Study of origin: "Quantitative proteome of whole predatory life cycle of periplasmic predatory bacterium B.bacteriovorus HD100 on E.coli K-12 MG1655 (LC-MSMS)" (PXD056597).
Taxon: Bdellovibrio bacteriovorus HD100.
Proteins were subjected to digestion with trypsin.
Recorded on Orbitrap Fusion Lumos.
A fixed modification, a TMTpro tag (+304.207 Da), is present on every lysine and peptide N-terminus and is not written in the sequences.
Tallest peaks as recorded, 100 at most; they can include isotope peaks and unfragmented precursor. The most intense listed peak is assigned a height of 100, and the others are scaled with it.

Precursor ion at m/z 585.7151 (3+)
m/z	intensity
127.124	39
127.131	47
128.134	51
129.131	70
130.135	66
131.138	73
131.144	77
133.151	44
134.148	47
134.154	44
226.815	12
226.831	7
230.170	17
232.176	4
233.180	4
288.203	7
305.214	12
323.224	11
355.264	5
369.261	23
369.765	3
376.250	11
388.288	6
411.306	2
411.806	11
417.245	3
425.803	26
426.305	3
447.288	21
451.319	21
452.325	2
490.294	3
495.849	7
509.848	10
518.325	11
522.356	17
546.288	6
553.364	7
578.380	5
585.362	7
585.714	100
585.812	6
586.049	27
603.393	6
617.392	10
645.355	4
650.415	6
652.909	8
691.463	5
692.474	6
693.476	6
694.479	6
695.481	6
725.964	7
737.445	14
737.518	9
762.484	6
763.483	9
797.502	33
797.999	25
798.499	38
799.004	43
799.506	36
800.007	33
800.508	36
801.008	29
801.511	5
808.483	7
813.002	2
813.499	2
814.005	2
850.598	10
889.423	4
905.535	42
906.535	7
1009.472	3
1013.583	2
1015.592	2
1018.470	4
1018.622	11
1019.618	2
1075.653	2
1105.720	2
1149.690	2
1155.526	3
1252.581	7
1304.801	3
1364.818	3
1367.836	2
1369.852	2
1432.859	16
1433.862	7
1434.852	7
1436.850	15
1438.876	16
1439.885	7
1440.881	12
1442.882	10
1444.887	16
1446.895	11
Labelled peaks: 127.124 reporter | 127.131 reporter | 128.134 reporter | 129.131 reporter | 130.135 reporter | 131.138 reporter | 131.144 reporter | 133.151 reporter | 134.148 reporter | 134.154 reporter | 305.214 cleaved tag | 369.261 b1(2+) | 369.765 b1(2+)+i | 425.803 b2(2+) | 426.305 b2(2+)+i | 451.319 y1 | 452.325 y1+i | 509.848 b4(2+) | 522.356 y2 | 553.364 b5(2+) | 585.714 prec(3+) | 586.049 prec(3+)+i | 617.392 b6(2+) | 650.415 y3 | 652.909 b7(2+) | 737.445 y4 | 737.518 b1 | 808.483 y5 | 850.598 b2 | 905.535 y6 | 906.535 y6+i | 1018.622 y7 | 1019.618 y7+i | 1105.720 b5
First choice: KLPASQAK (confidence 0.99)
Calculated monoisotopic mass: 1754.1236 Da
Error: -0.1 ppm
Backbone bonds with an ion: 7 of 7
Protein's organism: Bdellovibrio bacteriovorus
Neutral mass: 1754.123 Da